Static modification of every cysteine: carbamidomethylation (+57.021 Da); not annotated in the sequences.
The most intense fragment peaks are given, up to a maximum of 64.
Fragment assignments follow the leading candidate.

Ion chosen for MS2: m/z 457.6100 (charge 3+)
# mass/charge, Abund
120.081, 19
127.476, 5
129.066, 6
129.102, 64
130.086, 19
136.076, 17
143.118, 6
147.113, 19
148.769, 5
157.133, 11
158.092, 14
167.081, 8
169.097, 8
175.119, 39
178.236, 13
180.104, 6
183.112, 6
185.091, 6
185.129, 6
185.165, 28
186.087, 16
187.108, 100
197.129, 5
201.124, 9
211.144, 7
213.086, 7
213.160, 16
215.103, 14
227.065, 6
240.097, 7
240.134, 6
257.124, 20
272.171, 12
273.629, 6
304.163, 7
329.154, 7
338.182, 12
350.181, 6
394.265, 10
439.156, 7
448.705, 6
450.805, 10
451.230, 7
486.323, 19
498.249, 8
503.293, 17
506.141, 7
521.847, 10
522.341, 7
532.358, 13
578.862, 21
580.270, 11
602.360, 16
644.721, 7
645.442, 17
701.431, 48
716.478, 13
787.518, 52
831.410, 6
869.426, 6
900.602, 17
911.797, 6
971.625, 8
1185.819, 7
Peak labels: 175.119: y1, 532.358: y4, 645.442: y5, 716.478: y6, 787.518: y7, 394.265: y7^2+, 900.602: y8, 450.805: y8^2+, 971.625: y9, 486.323: y9^2+, 521.847: y10^2+, 578.862: y11^2+, 215.103: b2, 158.092: y1-NH3, 187.108: a2, 257.124: int(NAA)
Potential peptides:
1. DVNAAIAAIKTKR 99%
Formula: C59H107N19O18 | Explained intensity: 41% | Backbone bonds with an ion: 9 of 12 | Species: Mus musculus | Measured neutral mass: 1369.808 Da | Stretches of unproven order: D1-V2, K10-K12

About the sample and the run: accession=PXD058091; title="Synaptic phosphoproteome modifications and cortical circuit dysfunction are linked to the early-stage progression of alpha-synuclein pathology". Sample origin: Mus musculus. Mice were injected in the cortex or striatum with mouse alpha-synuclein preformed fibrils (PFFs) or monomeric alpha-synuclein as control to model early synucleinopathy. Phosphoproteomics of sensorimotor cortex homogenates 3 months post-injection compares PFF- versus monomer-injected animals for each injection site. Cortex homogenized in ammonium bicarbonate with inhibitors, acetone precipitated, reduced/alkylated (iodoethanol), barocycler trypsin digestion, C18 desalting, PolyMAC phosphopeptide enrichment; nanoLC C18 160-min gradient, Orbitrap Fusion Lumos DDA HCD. Recorded for this sample: strain: C57; material: sensorimotor cortex homogenate; treatment: monomeric alpha-synuclein (control); time: 3 months post-injection; extract: phosphopeptide enrichment (PolyMAC). Protein digestion was performed with trypsin. These are HCD spectra acquired on Orbitrap Fusion Lumos.